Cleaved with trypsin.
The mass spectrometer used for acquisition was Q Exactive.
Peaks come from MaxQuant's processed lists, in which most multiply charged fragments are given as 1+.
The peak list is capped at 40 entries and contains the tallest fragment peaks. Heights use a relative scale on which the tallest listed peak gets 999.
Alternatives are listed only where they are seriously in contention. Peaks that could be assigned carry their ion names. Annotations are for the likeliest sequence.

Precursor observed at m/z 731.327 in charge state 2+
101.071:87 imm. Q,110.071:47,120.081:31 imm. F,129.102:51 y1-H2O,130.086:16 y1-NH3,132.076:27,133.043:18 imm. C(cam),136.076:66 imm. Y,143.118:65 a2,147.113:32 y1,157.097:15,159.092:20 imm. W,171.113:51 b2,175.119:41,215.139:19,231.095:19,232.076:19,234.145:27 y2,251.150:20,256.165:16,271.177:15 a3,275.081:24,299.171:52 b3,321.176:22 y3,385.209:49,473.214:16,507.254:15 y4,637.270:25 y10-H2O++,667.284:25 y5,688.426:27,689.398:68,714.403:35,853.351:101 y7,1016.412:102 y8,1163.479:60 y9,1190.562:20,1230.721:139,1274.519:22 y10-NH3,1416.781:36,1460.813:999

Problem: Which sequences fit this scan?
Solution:
* GLQFYGEC[Carbamidomethyl]WSSK - very strong, 99%

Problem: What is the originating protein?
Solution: Uncharacterized protein (NEMVEDRAFT_v1g243529, A7S8B2), residues 270 to 281.

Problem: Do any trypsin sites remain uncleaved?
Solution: The peptide contains none.

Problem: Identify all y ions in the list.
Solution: y1, y2, y3, y4, y5, y7, y8 and y9.

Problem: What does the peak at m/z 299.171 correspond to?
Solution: The signal at m/z 299.171 corresponds to b3, namely the first 3 residues (GLQ), charge 1+.